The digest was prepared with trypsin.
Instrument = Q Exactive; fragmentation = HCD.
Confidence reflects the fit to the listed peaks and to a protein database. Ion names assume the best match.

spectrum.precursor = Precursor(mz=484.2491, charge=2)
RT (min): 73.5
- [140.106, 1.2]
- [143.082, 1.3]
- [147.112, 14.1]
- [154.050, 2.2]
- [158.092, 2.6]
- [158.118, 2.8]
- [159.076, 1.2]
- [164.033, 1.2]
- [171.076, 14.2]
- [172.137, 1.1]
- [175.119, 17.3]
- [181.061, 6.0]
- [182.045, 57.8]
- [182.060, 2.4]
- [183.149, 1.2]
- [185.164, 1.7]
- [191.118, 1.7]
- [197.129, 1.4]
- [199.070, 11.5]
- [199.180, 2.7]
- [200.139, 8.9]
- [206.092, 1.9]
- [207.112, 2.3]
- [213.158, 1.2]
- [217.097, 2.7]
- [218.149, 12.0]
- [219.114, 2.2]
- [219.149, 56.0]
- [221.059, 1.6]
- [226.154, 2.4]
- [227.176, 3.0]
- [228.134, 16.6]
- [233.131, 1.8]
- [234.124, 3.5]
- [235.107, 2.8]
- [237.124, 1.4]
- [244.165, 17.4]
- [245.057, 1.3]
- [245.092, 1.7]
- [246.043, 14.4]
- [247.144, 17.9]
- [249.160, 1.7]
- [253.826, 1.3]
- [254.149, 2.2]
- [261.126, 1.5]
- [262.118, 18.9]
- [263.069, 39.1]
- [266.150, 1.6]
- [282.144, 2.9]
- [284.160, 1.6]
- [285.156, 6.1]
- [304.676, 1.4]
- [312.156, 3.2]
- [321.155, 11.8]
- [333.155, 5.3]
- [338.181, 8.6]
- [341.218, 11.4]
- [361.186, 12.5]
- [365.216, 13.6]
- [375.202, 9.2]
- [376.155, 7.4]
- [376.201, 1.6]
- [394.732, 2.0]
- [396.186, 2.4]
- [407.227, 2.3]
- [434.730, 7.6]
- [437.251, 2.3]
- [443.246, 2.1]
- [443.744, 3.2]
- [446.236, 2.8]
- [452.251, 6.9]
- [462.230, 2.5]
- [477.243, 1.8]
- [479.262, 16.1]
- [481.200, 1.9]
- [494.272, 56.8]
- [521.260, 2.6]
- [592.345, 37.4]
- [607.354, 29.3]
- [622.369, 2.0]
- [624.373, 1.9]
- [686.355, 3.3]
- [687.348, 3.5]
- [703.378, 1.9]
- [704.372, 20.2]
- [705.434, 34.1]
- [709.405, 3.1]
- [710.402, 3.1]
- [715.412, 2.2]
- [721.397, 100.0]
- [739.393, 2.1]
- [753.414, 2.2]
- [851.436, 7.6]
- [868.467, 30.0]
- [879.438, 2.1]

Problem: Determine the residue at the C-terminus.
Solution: Lysine (K).

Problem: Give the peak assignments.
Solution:
y1 +K	147.11
y2 +A	218.15
y3 +F	365.22
y4 +N	479.26
y5 +L	592.35
y6 +I	705.43
b2 +DM(+15.99)	263.07
b3 +I	376.16
y2-H2O	200.14
y4-NH3	462.23
b2-CH4SO	199.07
b2-H2O	245.06
b3-CH4SO	312.16
b6-CH4SO	686.36
p-CH4SO++	452.25
int. NFA	333.16
int. ILN	341.22
int. LNF	375.20
int. LNFA	446.24

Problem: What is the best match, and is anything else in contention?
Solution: DM(+15.99)ILNFAK
Confidence in the match: secure
Looks chimeric with: VFNLGVYR/2 at m/z 484.27, with y1 175.12, b2 247.14, y2 338.18, b3 361.19, y3 437.25, y4 494.27, y5 607.35, y6 721.40, y7 868.47